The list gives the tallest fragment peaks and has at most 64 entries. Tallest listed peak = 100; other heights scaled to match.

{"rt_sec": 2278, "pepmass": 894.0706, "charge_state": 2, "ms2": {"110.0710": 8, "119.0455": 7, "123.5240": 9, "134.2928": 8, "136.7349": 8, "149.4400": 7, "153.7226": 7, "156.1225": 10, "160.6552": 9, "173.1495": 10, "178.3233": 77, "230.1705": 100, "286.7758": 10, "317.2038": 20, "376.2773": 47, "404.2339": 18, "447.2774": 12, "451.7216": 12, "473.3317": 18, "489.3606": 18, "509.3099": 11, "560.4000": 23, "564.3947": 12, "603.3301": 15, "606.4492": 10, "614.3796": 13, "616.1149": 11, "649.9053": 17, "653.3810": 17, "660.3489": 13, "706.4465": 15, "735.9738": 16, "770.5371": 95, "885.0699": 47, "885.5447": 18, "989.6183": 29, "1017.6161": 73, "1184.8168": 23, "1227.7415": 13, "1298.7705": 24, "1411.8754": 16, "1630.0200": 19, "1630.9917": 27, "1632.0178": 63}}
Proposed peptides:
#1 [TMT6plex]-SSAQGK[TMT6plex]PLALK[TMT6plex] 99%
Precursor error: -1.0 ppm
Intensity explained: 66%
Bonds covered: 8 of 10
Order taken from the database: A3-Q4, P7-L8
Matched peaks:
cleaved tag 230.17
b1 317.20
y1 376.28
b2 404.23
a3 447.28
y2 489.36
b6++ 509.31
y3 560.40
y6++ 564.39
b4 603.33
b8++ 614.38
b9++ 649.91
b5 660.35
b10++ 706.45
y10++ 735.97
y5 770.54
p-H2O++ 885.07
p-NH3++ 885.54
a6 989.62
b6 1017.62
y7 1184.82
b8 1227.74
b9 1298.77
b10 1411.88

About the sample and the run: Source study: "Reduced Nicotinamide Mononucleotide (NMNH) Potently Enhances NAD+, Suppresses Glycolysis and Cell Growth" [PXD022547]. Species sampled: Homo sapiens. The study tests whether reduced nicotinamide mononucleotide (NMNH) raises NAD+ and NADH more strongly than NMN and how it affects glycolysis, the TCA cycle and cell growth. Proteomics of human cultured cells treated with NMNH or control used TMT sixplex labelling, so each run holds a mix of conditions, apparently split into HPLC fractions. Sample details: material: cultured cells. The digesting enzyme was trypsin. How were the spectra acquired? On Orbitrap Fusion Lumos, using HCD.